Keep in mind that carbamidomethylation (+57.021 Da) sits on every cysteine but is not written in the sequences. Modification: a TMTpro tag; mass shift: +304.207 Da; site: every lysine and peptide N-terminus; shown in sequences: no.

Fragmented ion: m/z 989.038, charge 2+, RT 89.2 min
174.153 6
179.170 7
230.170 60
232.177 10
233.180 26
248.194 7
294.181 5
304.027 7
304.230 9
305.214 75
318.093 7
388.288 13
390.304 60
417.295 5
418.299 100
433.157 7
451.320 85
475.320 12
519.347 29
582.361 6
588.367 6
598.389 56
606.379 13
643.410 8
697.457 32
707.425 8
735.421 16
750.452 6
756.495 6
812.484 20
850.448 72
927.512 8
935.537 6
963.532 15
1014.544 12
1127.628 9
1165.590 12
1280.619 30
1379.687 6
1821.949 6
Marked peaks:
451.32: y1 +K
598.39: y2 +F
697.46: y3 +V
812.48: y4 +D
927.51: y5 +D
1014.54: y6 +S
1127.63: y7 +L
418.30: b1 +L
519.35: b2 +T
606.38: b3 +S
735.42: b4 +E
850.45: b5 +D
963.53: b6 +L
1165.59: b8 +SD
1280.62: b9 +D
1379.69: b10 +V
588.37: b3-H2O
390.30: a1
707.43: a4
935.54: a6
318.09: internal SDD
433.16: internal TSED
305.21: whole tag
What it could be:
1) LTSEDLSDDVFK [almost certain]
Calculated monoisotopic mass: 1976.0599 Da | Intensity explained: 78% | Bonds covered: 11 of 11 | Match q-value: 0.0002 | Organism: Rattus norvegicus | Neutral mass: 1976.061 Da

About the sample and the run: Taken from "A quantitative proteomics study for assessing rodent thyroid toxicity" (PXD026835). The sample is from Rattus norvegicus. Sample details: strain: Wistar (RjHan:WI), male; material: liver; fraction: 1. The protease here was trypsin. For these measurements the instrument was Q Exactive HF and fragmentation was done by HCD.